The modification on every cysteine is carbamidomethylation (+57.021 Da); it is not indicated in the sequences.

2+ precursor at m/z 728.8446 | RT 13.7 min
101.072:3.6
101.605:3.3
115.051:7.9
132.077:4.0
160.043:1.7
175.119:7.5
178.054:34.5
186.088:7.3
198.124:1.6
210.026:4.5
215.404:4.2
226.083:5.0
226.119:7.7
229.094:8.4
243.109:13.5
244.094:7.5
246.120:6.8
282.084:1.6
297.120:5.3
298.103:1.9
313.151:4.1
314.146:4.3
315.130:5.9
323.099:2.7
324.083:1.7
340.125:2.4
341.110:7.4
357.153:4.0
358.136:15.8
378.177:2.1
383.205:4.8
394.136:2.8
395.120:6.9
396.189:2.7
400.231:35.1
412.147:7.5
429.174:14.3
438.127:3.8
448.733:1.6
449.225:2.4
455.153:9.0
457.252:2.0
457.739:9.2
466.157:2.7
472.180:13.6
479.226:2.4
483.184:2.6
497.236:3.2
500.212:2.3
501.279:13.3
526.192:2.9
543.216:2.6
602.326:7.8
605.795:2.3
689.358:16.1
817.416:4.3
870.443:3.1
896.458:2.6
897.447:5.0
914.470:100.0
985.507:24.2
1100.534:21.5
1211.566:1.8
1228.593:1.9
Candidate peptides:
1. (carb)-ANQDAPQSTTPQR (75%)
Precursor neutral mass: 1455.675 Da
Peak identities:
- y1+, 175.119
- y3+, 400.231
- y4+, 501.279
- y5+, 602.326
- y6+, 689.358
- y7+, 817.416
- y8+, 914.470
- y8++, 457.739
- y9+, 985.507
- y10+, 1100.534
- y11+, 1228.593
- b1+, 115.051
- b2+, 229.094
- b3+, 357.153
- b4+, 472.180
- b5+, 543.216
- y3-NH3+, 383.205
- y8-H2O+, 896.458
- y8-NH3+, 897.447
- y8-H2O++, 448.733
- y8-NH3++, 449.225
- y11-NH3+, 1211.566
- y11-H2O++, 605.795
- b3-NH3+, 340.125
- b4-NH3+, 455.153
- b5-NH3+, 526.192
- int(PQ-CO), 198.124
- int(PQ), 226.119
- int(NQ), 243.109
- int(QD), 244.094
- int(PQS), 313.151
- int(QDA), 315.130
- int(NQD), 358.136
- int(NQDA), 429.174
- imm. Q, 101.072

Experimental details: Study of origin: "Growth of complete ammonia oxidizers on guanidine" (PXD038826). The sample was prepared from Candidatus Nitrospira inopinata. The protease used was trypsin. Instrument: Q Exactive HF, HCD.